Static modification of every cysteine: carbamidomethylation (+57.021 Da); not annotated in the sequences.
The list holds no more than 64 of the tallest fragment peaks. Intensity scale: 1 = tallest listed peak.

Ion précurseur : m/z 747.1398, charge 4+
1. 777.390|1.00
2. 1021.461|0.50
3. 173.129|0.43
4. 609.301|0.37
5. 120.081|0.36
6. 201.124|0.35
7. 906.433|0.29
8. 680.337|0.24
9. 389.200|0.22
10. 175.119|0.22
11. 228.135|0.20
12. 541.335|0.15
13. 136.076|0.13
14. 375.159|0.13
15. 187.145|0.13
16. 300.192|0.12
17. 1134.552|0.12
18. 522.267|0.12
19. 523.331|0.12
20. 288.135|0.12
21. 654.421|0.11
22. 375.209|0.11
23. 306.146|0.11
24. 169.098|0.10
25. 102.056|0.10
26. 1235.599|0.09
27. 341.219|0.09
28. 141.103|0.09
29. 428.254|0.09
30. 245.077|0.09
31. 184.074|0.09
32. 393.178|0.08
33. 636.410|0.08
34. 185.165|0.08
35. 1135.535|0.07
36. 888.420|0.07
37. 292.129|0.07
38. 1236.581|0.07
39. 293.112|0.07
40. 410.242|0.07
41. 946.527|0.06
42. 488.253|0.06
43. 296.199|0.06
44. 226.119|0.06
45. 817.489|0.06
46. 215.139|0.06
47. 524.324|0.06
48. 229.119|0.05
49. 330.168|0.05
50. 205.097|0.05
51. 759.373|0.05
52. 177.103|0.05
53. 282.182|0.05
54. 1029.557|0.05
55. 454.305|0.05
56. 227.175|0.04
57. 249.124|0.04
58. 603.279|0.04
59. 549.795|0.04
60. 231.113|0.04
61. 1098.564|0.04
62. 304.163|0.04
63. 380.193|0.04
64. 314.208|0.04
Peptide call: SIVQLLYETSLLVSGFTIDEPASFAER
Certainty: near certain
PTMs: none
Formula: C136H213N31O44
Theoretical neutral mass: 2984.5383 Da
Precursor error: -2.7 ppm
Share of listed intensity explained: 90%
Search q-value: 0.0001
Protein match: Heat shock protein 80 (hsp80, Q1K7L5)
Location: 637-663
Protein's organism: Neurospora crassa
Measured neutral mass: 2984.530 Da
Residues the ladder does not order: S1-I2, T9-F16, F24-A25
Ions assigned: 777.390 = y7; 1021.461 = y9; 173.129 = a2; 609.301 = y5; 120.081 = Imm-F; 201.124 = b2; 906.433 = y8; 680.337 = y6; 389.200 = y7++; 175.119 = y1; 228.135 = internal VQ; 541.335 = b5; 136.076 = Imm-Y; 187.145 = internal TI-CO; 300.192 = b3; 1134.552 = y10; 522.267 = y4; 523.331 = b5-H2O; 288.135 = internal GFT-H2O; 654.421 = b6; 306.146 = internal GFT; 169.098 = internal PA; 102.056 = Imm-E; 1235.599 = y11; 341.219 = internal IVQ; 141.103 = internal PA-CO; 428.254 = b4; 245.077 = internal DE; 393.178 = internal SGFT; 636.410 = b6-H2O; 888.420 = y8-H2O; 292.129 = internal SGF; 293.112 = internal YE; 410.242 = b4-H2O; 946.527 = b8; 296.199 = internal SLL-H2O; 817.489 = b7; 215.139 = internal TI; 229.119 = internal ID; 330.168 = internal TID; 205.097 = internal GF; 759.373 = y7-H2O; 177.103 = internal GF-CO; 282.182 = b3-H2O; 1029.557 = b9-H2O; 454.305 = internal IVQL; 227.175 = internal LL; 249.124 = internal FT; 603.279 = internal PASFAE; 231.113 = internal FT-H2O; 304.163 = y2; 380.193 = y7-H2O++; 314.208 = internal SLL

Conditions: Organism(s): Neurospora crassa. Conditions of this sample: strain: FGSC 2489; genotype: wild type; medium: Vogel's salts, pre-grown on 2% sucrose; treatment: D-xylose; dose: 2 mM; time: 2 minute. Proteolysis: trypsin. Data acquired on Q Exactive.